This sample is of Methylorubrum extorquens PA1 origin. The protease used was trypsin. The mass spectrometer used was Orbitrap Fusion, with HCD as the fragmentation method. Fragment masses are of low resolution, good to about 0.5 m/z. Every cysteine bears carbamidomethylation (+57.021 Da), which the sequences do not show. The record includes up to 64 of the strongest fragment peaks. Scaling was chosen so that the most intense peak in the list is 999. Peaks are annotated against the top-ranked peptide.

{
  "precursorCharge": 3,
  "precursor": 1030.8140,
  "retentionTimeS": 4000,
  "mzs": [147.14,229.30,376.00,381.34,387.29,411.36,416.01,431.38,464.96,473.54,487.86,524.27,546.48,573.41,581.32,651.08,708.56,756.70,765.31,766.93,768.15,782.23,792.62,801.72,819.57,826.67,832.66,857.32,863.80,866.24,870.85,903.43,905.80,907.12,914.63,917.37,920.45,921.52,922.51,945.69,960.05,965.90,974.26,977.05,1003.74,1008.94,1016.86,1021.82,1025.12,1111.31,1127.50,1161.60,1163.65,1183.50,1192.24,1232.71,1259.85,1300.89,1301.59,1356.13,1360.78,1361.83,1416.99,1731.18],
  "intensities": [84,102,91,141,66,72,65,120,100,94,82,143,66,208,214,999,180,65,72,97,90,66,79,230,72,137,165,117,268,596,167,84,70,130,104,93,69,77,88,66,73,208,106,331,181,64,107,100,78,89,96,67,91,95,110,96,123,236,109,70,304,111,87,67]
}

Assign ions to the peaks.
y1 (147.14), y3 (381.34), b3 (387.29), b9^2+ (473.54), y8^2+ (487.86), b5 (573.41), b11^2+ (581.32), y11^2+ (651.08), y6 (708.56), b15^2+ (765.31), y13^2+ (782.23), y7-H2O (819.57), y15^2+ (866.24), b9 (945.69), y17^2+ (965.90), b19^2+ (1008.94), precursor-H2O^3+ (1025.12), b21^2+ (1127.50), b11 (1161.60), b22^2+ (1192.24), b12 (1232.71), y23^2+ (1259.85), y11 (1300.89), b13 (1360.78), b13 isotope (1361.83)

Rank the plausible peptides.
* RVMADGSDLTDAQPAFDPQTHEPMVSFK	almost certain, 99%

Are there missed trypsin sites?
Yes; the enzyme missed 1, after R1.

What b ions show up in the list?
b3, b5, b9, b11, b12, b13, b15, b19, b21 and b22.

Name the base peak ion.
That's y11^2+ at m/z 651.08, in other words the last 11 residues (PQTHEPMVSFK), charge 2+.

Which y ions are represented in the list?
y1, y3, y6, y8, y11, y13, y15, y17 and y23.